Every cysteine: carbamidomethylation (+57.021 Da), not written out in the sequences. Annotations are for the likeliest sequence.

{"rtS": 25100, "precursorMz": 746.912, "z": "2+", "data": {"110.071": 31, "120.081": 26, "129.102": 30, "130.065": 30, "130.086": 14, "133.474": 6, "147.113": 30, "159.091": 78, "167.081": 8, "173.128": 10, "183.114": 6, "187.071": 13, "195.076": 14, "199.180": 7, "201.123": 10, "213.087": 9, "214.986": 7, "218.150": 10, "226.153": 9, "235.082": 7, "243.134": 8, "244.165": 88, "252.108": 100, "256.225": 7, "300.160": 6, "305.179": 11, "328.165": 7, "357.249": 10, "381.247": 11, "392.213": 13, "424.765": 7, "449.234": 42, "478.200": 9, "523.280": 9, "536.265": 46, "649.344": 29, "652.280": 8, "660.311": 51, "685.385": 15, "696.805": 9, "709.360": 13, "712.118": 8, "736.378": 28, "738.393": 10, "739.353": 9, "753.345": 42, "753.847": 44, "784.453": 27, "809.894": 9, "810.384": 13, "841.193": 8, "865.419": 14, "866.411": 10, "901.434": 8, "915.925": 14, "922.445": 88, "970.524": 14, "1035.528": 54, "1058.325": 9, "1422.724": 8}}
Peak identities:
ion	m/z
y1+	147.113
y2+	244.165
y3+	357.249
y6+	685.385
y7+	784.453
y8+	970.524
b5+	523.280
b6+	709.360
y1-H2O+	129.102
y1-NH3+	130.086
y2-H2O+	226.153
b4-NH3+	392.213
p-NH3++	738.393
imm(W)	159.091
Putative peptide: (pyro)-QALLNWVNDVLPK - firm
Modified residues: cyclisation to pyroglutamate on the N-terminus
Elemental formula: C70H109N17O19
Calculated monoisotopic mass: 1491.8086 Da
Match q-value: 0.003
From protein: Calponin-homology (CH) domain-containing protein (TRIADDRAFT_62084, B3SCS9)
Position in protein: 184-196
Order not shown by the fragments: Q1-N5, N8-V10
Likely interfering peptide: HNPEQEKEVLDWIETVIGESLSGSSAK, 4+, precursor 746.37. Ions: y2+ 218.150, b2+ 252.108, y3+ 305.179, y5+ 449.234, b4+ 478.200, y6+ 536.265, y8+ 736.378, y9+ 865.419, y10+ 922.445, y11+ 1035.528

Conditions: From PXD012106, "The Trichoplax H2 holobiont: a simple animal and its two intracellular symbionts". Species: Trichoplax sp. H2. Experimental condition: material: whole animals. Digestion protease: trypsin. Spectra were recorded on Q Exactive using HCD fragmentation.